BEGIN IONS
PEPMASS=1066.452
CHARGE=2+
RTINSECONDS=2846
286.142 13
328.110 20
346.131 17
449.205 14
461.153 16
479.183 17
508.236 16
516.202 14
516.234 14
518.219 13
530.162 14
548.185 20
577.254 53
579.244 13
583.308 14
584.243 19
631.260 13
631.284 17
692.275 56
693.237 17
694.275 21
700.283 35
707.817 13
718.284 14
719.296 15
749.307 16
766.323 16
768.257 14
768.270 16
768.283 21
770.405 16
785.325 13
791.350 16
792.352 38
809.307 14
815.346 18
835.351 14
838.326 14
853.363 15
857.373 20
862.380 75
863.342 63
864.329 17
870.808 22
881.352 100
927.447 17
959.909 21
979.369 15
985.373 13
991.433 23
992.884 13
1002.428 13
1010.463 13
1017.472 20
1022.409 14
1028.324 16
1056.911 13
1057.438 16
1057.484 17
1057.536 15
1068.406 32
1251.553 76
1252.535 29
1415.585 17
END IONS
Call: GIDTEDSYPYEAVDNQC(cam)R (99%)
Modifications: carbamidomethylation on C17
Formula: C88H130N24O36S
Calculated mass: 2130.8800 Da
Explained intensity: 43%
Bonds covered: 10 of 17
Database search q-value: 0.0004
Stretches of unproven order: G1-D3, T4-E5, P9-Y10, N15-R18
Interpreted peaks: y4 at 577.254 | y5 at 692.275 | y6 at 791.350 | y7 at 862.380 | y8 at 991.433 | y10 at 1251.553 | y11^2 at 707.817 | b3 at 286.142 | b5 at 516.234 | b6 at 631.260 | b7 at 718.284 | b8 at 881.352 | b7-18 at 700.283 | b8-18 at 863.342 | a8 at 853.363 | parent-18^2 at 1057.438 | int(DTED) at 461.153

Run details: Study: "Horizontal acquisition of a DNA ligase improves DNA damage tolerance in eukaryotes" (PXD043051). Organism of origin: Adineta vaga. Soluble protein extraction by Dounce lysis, dialysis, FASP tryptic digestion, nanoUHPLC (C18 25 cm) on timsTOF Pro (Bruker) nanoLC-MS/MS. Sample conditions: material: whole animal soluble protein extract. Digest: trypsin. Acquisition was done on timsTOF Pro.